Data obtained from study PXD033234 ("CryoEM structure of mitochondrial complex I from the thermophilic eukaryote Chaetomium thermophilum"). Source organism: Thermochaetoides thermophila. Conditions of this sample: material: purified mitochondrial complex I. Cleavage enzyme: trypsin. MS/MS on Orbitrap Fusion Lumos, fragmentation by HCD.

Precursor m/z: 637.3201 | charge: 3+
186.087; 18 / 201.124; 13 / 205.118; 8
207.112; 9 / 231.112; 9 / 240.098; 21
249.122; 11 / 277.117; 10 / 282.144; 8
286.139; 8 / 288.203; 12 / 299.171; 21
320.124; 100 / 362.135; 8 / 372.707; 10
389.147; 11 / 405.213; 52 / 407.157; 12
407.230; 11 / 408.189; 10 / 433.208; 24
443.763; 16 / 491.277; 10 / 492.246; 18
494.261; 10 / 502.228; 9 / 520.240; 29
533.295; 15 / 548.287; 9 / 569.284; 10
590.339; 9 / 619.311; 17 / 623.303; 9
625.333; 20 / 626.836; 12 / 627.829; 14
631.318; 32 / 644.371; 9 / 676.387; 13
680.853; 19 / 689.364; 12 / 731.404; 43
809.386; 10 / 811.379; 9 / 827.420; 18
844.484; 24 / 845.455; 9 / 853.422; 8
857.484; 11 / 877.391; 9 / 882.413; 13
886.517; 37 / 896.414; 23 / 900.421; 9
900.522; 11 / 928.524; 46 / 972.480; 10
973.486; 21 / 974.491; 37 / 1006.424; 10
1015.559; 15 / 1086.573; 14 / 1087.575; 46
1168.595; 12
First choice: QQFEQSFEPLKMELR (prob. 0.99)
Mods: none
Molecular formula: C85H132N22O26S
Calculated mass: 1908.9404 Da
Intensity explained: 22%
Bonds covered: 8 of 14
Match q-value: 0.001
Protein match: Structural maintenance of chromosomes protein (CTHT_0026200, G0S6B9)
Location: 717-731
Precursor neutral mass: 1908.938 Da
Identified fragments:
288.203 → y2 +LR
548.287 → y4 +ME
676.387 → y5 +K
886.517 → y7 +PL
443.763 → y7(2+)
1015.559 → y8 +E
625.333 → y10(2+) +SF
689.364 → y11(2+) +Q
827.420 → y13(2+) +FE
680.853 → y11-NH3(2+)
240.098 → b2-NH3
877.391 → b7-H2O
1006.424 → b8-H2O
631.318 → parent-H2O(3+)